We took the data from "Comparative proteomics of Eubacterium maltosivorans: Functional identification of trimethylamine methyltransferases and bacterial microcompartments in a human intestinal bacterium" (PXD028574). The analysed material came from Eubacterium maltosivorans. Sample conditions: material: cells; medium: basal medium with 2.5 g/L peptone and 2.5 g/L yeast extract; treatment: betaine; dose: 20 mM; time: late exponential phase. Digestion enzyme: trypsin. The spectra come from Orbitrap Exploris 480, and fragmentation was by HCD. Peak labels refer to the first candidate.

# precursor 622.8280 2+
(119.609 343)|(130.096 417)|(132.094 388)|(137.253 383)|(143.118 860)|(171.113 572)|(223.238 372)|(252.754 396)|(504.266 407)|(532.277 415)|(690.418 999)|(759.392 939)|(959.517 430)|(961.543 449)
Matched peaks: [(532.277, "y4"), (759.392, "y6"), (959.517, "y8"), (171.113, "b2"), (143.118, "a2")]
ID: GLDSLNLELDR
Confidence: probable, 90%
Calculated monoisotopic mass: 1243.6408 Da | Precursor mass error: +0.5 ppm | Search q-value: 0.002 | Protein: Dihydrolipoyl dehydrogenase (lpdA, A0A4P9C7H3) | Protein positions: 284-294 | Precursor neutral mass: 1243.641 Da | Order taken from the database: G1-L2, S4-L5, N6-L7, E8-R11